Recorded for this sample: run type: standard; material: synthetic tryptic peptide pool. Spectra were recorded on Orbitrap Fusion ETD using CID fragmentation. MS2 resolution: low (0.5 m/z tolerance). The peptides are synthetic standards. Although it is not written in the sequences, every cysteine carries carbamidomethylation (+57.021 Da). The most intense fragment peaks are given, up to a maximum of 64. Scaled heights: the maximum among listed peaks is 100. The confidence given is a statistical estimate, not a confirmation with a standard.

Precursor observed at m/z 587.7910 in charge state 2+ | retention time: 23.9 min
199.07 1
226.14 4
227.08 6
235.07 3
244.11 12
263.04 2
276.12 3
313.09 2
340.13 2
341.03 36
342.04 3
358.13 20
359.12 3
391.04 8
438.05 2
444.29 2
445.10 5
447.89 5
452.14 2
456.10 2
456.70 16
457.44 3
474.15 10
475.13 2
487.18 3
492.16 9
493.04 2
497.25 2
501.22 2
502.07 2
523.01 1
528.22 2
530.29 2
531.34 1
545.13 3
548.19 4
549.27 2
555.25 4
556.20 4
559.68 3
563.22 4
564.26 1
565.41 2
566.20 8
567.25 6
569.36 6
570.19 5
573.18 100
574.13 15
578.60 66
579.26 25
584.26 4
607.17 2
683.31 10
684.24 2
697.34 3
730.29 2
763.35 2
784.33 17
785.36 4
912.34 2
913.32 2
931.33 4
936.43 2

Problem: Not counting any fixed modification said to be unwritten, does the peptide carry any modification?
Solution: No, there is none to report.

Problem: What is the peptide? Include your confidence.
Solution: DFQTVPENPK
Match confidence: confident, 99%

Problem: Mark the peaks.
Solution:
226.14 → y2-H2O
227.08 → y2-NH3
235.07 → a2
244.11 → y2
263.04 → b2
340.13 → y3-H2O
341.03 → y3-NH3
358.13 → y3
359.12 → y3 iso1
391.04 → b3
456.70 → y8++
474.15 → b4-H2O
487.18 → y4
492.16 → b4
493.04 → b4 iso1
563.22 → a5
566.20 → y5-H2O
573.18 → b5-H2O
574.13 → b5-H2O iso1
578.60 → prec-H2O++
584.26 → y5
683.31 → y6
684.24 → y6 iso1
784.33 → y7
785.36 → y7 iso1
913.32 → b8-H2O
931.33 → b8

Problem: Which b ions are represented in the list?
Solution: b2, b3, b4 and b8.